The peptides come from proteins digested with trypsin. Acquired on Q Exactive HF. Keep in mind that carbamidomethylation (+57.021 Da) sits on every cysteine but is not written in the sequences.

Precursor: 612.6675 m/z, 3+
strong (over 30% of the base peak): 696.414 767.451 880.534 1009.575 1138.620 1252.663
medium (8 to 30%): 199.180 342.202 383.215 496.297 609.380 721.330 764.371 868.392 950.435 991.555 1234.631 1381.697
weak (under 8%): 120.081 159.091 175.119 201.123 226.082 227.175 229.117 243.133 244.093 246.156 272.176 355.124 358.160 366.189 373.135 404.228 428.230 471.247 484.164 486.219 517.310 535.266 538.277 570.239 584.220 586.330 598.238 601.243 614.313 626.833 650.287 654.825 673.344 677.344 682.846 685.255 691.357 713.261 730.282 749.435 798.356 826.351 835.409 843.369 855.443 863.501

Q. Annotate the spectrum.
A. y1 175.119; y2 246.156; y3 383.215; y4 496.297; y5 609.380; y6 696.414; y7 767.451; y8 880.534; y9 1009.575; y10 1138.620; y11 1252.663; y11 2+ 626.833; y12 1381.697; y12 2+ 691.357; b2 227.175; b3 342.202; y3-NH3 366.189; y7-H2O 749.435; y8-NH3 863.501; y12-NH3 2+ 682.846; a2 199.180; internal-SL 201.123; internal-EN-H2O 226.082; internal-LD 229.117; internal-LE 243.133; internal-EN 244.093; internal-ENE-H2O 355.124; internal-DLE 358.160; internal-ENE 373.135; internal-LDLE 471.247; internal-LENE 486.219

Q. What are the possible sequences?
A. LLDLENEELASLLHAR
Posterior probability: 0.99

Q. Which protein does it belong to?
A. 40S ribosomal protein S15 (PPAR00522_LOCUS2500, A0A7S0UPX5, Polytomella parva), residues 36 to 51.

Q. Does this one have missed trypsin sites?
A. Missed cleavages: none.